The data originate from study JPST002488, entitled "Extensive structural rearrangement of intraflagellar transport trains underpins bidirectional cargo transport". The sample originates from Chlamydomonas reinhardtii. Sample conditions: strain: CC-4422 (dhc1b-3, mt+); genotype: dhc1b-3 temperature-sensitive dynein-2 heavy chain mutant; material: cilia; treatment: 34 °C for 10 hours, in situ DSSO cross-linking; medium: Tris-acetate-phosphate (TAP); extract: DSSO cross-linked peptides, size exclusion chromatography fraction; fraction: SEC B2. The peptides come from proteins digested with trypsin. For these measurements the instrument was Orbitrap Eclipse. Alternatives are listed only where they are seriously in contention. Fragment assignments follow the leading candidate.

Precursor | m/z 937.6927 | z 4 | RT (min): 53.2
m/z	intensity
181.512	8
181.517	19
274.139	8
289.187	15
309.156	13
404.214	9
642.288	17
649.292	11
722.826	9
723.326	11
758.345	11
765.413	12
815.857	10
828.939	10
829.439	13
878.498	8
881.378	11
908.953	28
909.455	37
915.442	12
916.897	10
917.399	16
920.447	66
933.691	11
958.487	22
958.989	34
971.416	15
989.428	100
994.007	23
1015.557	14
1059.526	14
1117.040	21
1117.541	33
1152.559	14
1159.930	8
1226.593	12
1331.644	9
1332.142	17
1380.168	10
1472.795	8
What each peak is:
  289.187 y3 +AAK
  404.214 y4 +D
  765.413 y7 +TFL
  878.498 y8 +L
  1015.557 y9 +H
  828.939 y16 2+
  908.953 y17 2+ +C[Carbamidomethyl]
  958.487 y18 2+ +V
  994.007 y19 2+ +A
  1059.526 y20 2+ +M
  1117.040 y21 2+ +D
  1152.559 y22 2+ +A
  1331.644 y25 2+ +PNF
  1380.168 y26 2+ +P
  920.447 y26 3+
  989.428 b13
  649.292 b16 2+ +PPN
  722.826 b17 2+ +F
  758.345 b18 2+ +A
  815.857 b19 2+ +D
  881.378 b20 2+ +M
  916.897 b21 2+ +A
  971.416 b13-H2O
  309.156 internal PPN
  642.288 internal PPNFAD
  723.326 b17 2+ M+1
  829.439 y16 2+ M+1
  909.455 y17 2+ M+1
  917.399 b21 2+ M+1
  958.989 y18 2+ M+1
  1117.541 y21 2+ M+1
  1332.142 y25 2+ M+1
Peptide candidates:
1. GGKGGSGSGTGGEPPNFADMAVC[Carbamidomethyl]NASGALQHLTFLDAAK [strong]
Mods: carbamidomethylation on C23 | Error: -0.0 ppm | Cleavages seen: 15 of 38 | Source protein: Uncharacterized protein (CHLRE_12g544100v5, A0A2K3D6N7) | Protein positions: 370-408 | Organism: Chlamydomonas reinhardtii | Observed mass: 3746.742 Da | Residues the ladder does not order: G1-E13, P15-N16, N24-Q30, T33-L35, A37-K39